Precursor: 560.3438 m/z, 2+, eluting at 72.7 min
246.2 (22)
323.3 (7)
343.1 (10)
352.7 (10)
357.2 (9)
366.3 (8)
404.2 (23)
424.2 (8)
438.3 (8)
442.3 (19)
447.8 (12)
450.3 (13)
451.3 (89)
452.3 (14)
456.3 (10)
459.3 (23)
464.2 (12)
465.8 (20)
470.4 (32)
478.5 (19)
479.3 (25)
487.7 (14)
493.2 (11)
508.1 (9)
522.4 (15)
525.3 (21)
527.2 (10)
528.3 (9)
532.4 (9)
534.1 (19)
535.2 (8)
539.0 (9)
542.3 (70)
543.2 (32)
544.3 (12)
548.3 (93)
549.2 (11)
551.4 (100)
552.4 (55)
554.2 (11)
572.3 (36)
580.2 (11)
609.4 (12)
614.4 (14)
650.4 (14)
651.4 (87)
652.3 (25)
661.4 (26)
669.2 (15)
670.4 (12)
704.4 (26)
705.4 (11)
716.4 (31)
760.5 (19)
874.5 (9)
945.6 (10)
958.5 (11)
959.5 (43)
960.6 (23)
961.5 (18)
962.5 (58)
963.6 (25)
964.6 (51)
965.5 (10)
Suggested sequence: [+304.2071]-VGSLVNAR, almost certain
Mods: a TMTpro tag on the N-terminus; Formula: C42[13C]7H87N13[15N]2O14; Calculated mass: 1118.6732 Da; Mass error: -0.2 ppm; Bonds covered: 6 of 7; Protein: RAD50-interacting protein 1 (RINT1, Q6NUQ1); Residues: 362-369; Taxon: Homo sapiens; Measured neutral mass: 1118.673 Da
Marked peaks:
246.2: y2 +AR
459.3: y4 +VN
572.3: y5 +L
716.4: y7 +GS
404.2: b1 +[+304.2071]-V
548.3: b3 +GS
661.4: b4 +L
760.5: b5 +V
874.5: b6 +N
945.6: b7 +A
343.1: y3-NH3
442.3: y4-NH3
551.4: parent-H2O++
549.2: b3 M+1

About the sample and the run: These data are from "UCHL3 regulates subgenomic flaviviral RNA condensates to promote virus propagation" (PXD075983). Source species: Homo sapiens. The proteins had been digested by trypsin. Fragmentation by CID; spectra measured on Q Exactive HF. Low-resolution MS/MS; allow 0.5 m/z on fragment masses.